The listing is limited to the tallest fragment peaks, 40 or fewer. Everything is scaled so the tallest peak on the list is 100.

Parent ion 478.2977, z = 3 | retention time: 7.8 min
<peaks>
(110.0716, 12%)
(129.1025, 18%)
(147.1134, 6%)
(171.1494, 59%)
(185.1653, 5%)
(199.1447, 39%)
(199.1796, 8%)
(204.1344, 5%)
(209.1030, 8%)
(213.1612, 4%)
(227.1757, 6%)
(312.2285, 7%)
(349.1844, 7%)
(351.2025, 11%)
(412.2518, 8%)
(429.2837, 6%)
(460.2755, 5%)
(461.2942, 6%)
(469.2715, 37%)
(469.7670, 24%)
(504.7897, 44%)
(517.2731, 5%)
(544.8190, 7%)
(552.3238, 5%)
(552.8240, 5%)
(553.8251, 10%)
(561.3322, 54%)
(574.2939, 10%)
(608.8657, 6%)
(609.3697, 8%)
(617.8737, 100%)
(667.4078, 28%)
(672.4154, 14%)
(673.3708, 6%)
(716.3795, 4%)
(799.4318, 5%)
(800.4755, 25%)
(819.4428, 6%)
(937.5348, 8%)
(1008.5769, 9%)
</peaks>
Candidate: VVILAHQSRPGKK
ID confidence: firm, 99%
Modified residues: none | Calculated mass: 1431.8674 Da | Intensity explained: 83% | Bond coverage: 9 of 12 | Protein match: Phosphoglycerate kinase (pgk, P62423) | Protein's organism: Methanococcus maripaludis | Observed mass: 1431.871 Da | Order not shown by the fragments: S8-R9, P10-K12
Fragment annotation: 110.0716 is imm. H; 129.1025 is y1-H2O; 147.1134 is y1; 171.1494 is a2; 185.1653 is internal-VI-CO; 199.1447 is b2; 199.1796 is internal-IL-CO; 209.1030 is internal-AH; 213.1612 is internal-VI; 227.1757 is internal-IL; 312.2285 is b3; 412.2518 is y4-NH3; 429.2837 is y4; 469.2715 is y8^2+; 504.7897 is y9^2+; 552.3238 is y10-H2O^2+; 552.8240 is y10-NH3^2+; 561.3322 is y10^2+; 608.8657 is y11-H2O^2+; 609.3697 is y11-H2O^2+ isotope; 617.8737 is y11^2+; 667.4078 is y12^2+; 672.4154 is y6; 800.4755 is y7; 937.5348 is y8; 1008.5769 is y9

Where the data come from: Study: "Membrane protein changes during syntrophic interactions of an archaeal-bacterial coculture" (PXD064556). The study's record names Nitratidesulfovibrio vulgaris str. Hildenborough and Methanococcus maripaludis S2. The sample: treatment: monoculture; material: whole cells; medium: CCMA medium, anaerobic, 37 °C; time: stationary phase. Protein cleavage by trypsin. The fragmentation method was HCD, and the measurements were made on Orbitrap Exploris 480.